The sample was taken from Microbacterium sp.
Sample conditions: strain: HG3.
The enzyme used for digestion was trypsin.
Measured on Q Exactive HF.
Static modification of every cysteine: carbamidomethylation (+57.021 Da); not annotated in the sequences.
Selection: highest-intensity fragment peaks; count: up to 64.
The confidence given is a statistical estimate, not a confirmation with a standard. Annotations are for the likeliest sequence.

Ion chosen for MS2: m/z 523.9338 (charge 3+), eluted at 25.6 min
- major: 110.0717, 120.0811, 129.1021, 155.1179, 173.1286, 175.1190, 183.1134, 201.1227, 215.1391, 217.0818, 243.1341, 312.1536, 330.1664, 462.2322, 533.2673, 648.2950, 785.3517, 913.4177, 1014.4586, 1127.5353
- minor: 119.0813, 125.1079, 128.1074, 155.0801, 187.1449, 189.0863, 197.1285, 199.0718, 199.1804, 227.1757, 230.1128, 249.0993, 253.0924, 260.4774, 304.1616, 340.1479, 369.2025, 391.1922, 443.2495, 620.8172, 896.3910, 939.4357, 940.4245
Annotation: 175.1190 is y1, 304.1616 is y2, 391.1922 is y3, 462.2322 is y4, 533.2673 is y5, 648.2950 is y6, 785.3517 is y7, 913.4177 is y8, 1014.4586 is y9, 1127.5353 is y10, 620.8172 is y11^2+, 201.1227 is b2, 330.1664 is b3, 443.2495 is b4, 896.3910 is y8-17, 183.1134 is b2-18, 312.1536 is b3-18, 173.1286 is a2, 187.1449 is internal LT-28, 189.0863 is internal SE-28, 197.1285 is internal LT-18, 199.0718 is internal SE-18, 199.1804 is internal LL-28, 215.1391 is internal LT, 217.0818 is internal SE, 227.1757 is internal LL, 230.1128 is internal TQ, 243.1341 is internal EL, 253.0924 is internal HD, 110.0717 is imm(H)
Candidate: LSELLTQHDAASER, very strong, 99%
Modified residues: none | Chemical formula: C65H108N20O25 | Precursor mass error: +0.1 ppm | Share of listed intensity explained: 82% | Bond coverage: 12 of 13 | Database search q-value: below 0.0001